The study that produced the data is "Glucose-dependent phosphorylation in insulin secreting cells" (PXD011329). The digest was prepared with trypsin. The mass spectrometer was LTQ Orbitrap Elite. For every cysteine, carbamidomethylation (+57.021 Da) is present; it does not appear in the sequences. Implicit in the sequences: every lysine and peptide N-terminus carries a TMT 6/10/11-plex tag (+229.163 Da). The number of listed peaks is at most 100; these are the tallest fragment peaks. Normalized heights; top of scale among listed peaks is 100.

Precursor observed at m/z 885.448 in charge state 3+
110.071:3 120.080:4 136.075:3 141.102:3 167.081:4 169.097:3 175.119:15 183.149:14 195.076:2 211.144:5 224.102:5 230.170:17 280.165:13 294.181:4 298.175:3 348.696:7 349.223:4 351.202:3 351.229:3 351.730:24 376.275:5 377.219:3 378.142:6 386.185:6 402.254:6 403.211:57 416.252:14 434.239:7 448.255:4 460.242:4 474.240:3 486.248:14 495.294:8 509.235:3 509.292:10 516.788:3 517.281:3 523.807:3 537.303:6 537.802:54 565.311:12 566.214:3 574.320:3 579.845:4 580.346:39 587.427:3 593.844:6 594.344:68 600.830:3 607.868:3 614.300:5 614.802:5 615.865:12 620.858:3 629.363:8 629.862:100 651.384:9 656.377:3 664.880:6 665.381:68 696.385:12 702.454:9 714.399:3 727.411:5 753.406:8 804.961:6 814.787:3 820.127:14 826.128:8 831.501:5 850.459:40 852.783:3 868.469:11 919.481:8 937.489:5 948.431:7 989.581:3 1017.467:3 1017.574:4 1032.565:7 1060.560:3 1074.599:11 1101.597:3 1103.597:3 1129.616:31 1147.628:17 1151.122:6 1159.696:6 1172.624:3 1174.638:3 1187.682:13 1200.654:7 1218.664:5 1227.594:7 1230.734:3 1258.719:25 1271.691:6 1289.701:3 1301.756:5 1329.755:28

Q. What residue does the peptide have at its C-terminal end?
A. Arginine (R).

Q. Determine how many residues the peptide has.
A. 19 residues in total.

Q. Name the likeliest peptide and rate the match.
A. KDEWGLAAPIS[Phospho]PGPLT[Phospho]PMR
Confidence: very high, 99%

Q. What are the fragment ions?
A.
ion	m/z
internal AP-28	141.102
internal AP	169.097
y1	175.119
internal PI-28	183.149
internal PI	211.144
tag ion	230.170
y6-98^2	348.696
b2^2	351.730
internal PIS[Phospho]	378.142
y3-17	386.185
y3	403.211
b3^2	416.252
y4-98	486.248
y9-98^2	509.235
b4^2	509.292
b5^2	537.802
y4-18	566.214
b1	587.427
b6^2	594.344
y11-98^2	614.300
y11-98^2 iso1	614.802
b7-18^2	620.858
b7^2	629.862
b8-18^2	656.377
b8^2	665.381
y6-98	696.385
b2	702.454
y7-98	753.406
b11-98^2	804.961
b3	831.501
y8-98	850.459
parent-98^3	852.783
y8	948.431
a4	989.581
y9-98	1017.467
b4	1017.574
b5	1074.599
b6	1187.682
y11-98	1227.594
b7	1258.719
a8	1301.756
b8	1329.755

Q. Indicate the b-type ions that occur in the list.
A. b1, b2, b3, b4, b5, b6, b7 and b8.

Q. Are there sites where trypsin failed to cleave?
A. 1, located after K1.